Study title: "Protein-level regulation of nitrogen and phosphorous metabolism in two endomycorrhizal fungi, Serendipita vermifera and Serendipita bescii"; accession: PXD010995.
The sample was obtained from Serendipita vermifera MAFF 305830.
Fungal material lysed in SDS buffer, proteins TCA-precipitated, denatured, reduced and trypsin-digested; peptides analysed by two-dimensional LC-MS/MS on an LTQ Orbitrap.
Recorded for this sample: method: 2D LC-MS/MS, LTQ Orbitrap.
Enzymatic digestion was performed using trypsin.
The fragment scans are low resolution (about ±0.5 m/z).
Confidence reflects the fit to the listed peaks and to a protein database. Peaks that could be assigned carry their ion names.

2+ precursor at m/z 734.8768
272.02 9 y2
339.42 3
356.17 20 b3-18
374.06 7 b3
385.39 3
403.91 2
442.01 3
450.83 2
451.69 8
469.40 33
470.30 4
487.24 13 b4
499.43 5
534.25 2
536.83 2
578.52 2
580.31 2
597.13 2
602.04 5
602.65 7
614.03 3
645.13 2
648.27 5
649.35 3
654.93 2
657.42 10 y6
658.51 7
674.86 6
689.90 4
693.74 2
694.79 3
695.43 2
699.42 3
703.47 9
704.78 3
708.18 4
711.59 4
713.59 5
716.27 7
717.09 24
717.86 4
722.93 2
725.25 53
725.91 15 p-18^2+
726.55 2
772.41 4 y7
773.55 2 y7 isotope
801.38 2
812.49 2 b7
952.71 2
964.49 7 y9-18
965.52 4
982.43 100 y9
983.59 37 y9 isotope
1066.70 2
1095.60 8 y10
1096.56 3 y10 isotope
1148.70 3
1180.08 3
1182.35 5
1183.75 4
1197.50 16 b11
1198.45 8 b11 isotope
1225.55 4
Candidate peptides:
#1 (cam)-DNSLPLDGTNLPR (prob. 85%)
Modified residues: carbamidomethylation on the N-terminus
Formula: C61H101N19O23